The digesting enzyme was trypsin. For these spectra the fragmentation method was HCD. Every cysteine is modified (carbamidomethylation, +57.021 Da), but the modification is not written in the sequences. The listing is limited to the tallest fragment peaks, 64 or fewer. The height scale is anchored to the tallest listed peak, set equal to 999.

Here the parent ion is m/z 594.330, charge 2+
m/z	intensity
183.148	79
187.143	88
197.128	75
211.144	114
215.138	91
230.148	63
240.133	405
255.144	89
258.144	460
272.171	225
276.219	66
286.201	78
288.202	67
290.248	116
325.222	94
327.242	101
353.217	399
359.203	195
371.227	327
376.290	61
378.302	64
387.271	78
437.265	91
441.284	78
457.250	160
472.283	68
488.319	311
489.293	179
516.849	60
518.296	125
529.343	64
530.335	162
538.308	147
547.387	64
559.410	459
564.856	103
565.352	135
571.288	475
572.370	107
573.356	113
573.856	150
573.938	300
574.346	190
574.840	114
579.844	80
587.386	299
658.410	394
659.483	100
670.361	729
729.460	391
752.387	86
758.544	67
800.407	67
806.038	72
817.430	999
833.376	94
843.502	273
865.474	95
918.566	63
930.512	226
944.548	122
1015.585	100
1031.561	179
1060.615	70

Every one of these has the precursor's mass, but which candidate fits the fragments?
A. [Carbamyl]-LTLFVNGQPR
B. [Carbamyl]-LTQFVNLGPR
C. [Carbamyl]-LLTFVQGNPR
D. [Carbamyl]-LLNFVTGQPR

A
Number of matched b and y ions: 10 for A, 4 for B, 7 for C and 3 for D.

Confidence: 0.99
What each peak is: 817.43 is y(7), 670.36 is y(6), 571.29 is y(5), 258.14 is b(2), 240.13 is b(2)-H2O, 353.22 is b(3)-H2O, 371.23 is b(3), 930.51 is y(8), 272.17 is y(2), 1031.56 is y(9), 457.25 is y(4), 518.30 is b(4), 215.14 is internal TL, 255.14 is y(2)-NH3, 187.14 is internal TL-CO, 197.13 is internal TL-H2O, 800.41 is y(7)-NH3, 230.15 is a(2)